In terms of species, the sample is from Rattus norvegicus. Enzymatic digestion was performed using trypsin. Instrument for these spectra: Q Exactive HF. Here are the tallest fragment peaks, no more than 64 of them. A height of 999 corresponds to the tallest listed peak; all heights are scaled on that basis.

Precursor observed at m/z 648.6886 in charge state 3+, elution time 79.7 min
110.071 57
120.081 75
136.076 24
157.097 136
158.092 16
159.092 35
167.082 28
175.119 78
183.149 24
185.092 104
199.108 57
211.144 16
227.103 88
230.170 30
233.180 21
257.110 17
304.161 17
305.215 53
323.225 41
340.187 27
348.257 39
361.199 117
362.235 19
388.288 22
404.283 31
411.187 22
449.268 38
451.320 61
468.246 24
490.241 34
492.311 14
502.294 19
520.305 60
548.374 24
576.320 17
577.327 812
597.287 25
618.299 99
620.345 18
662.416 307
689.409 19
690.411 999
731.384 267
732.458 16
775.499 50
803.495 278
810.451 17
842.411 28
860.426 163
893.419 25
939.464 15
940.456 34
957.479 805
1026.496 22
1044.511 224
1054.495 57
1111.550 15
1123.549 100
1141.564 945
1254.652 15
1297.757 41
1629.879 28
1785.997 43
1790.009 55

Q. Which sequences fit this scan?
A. (+304.21)-GSAGLLPSPELQEWR (confidence 99%)

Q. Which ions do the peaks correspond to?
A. 157.097 [int PS-CO]; 158.092 [y1-NH3]; 159.092 [immonium W]; 167.082 [int PS-H2O]; 175.119 [y1]; 183.149 [int LP-CO]; 185.092 [int PS]; 199.108 [int PE-CO]; 211.144 [int LP]; 227.103 [int PE]; 305.215 [cleaved tag]; 340.187 [int PEL]; 361.199 [y2]; 362.235 [b1]; 411.187 [int PSPE]; 449.268 [b2]; 468.246 [int PELQ]; 490.241 [y3]; 492.311 [a3]; 502.294 [b3-H2O]; 520.305 [b3]; 577.327 [b4]; 597.287 [int PELQE]; 618.299 [y4]; 662.416 [a5]; 690.411 [b5]; 731.384 [y5]; 775.499 [a6]; 803.495 [b6]; 842.411 [y6-H2O]; 860.426 [y6]; 939.464 [y7-H2O]; 940.456 [y7-NH3]; 957.479 [y7]; 1026.496 [y8-H2O]; 1044.511 [y8]; 1123.549 [y9-H2O]; 1141.564 [y9]; 1254.652 [y10]

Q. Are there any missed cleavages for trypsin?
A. There are none.

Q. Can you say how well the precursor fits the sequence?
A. The calculated m/z comes out at 648.6885, for an error of +0.1 ppm.

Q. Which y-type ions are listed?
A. y1, y2, y3, y4, y5, y6, y7, y8, y9 and y10.